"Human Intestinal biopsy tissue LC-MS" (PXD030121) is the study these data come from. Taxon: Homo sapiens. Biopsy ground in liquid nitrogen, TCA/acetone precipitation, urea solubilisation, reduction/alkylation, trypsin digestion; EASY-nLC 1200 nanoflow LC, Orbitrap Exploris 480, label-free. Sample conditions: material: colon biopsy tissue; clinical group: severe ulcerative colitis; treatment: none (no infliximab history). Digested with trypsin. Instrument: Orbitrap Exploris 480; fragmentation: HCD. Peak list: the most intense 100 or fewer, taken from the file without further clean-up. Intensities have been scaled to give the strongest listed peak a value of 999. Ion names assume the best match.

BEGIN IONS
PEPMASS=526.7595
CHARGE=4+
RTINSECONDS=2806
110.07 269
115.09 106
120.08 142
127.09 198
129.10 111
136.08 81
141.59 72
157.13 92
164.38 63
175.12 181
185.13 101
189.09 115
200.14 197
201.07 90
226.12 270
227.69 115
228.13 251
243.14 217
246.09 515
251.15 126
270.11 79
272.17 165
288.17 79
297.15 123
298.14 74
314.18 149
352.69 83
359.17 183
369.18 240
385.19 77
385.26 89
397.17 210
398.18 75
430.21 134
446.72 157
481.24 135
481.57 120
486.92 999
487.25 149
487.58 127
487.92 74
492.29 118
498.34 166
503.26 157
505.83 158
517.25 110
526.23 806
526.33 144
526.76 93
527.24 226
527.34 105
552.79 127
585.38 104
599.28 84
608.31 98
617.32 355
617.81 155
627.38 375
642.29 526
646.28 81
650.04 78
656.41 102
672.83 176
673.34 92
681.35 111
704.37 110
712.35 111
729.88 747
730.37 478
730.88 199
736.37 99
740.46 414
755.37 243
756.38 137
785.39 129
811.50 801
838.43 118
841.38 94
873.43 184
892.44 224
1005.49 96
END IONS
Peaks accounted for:
175.12	y1 +R
642.29	y6
755.37	y7 +I
892.44	y8 +H
446.72	y8^2
503.26	y9^2 +L
552.79	y10^2 +V
617.32	y11^2 +E
681.35	y12^2 +Q
729.88	y13^2 +P
486.92	y13^3
873.43	y16^2 +ASE
246.09	b2 +MN
359.17	b3 +L
430.21	b4 +A
646.28	b6 +SE
608.31	y11-18^2
672.83	y12-17^2
785.39	y14-18^2
526.76	parent^4
157.13	internal-LA-28
185.13	internal-LA
200.14	internal-NL-28
226.12	internal-PQ
228.13	internal-NL
251.15	internal-LH
704.37	internal-PQEVLH
110.07	immonium H
487.25	y13^3+i
487.58	y13^3+2i
487.92	y13^3+3i
617.81	y11^2+i
730.37	y13^2+i
730.88	y13^2+2i
756.38	y7+i
Likeliest peptide: MNLASEPQEVLHIGSAHN[Deamidated]R
Conf.: very likely
Mods: deamidation on N18; Theoretical neutral mass: 2103.0167 Da; Precursor mass error: -3.7 ppm; Bonds covered: 12 of 18; Source protein: PDZ and LIM domain protein 1 (PDLIM1, O00151); Residues whose order the peaks leave open: M1-N2, S5-E6, G14-N18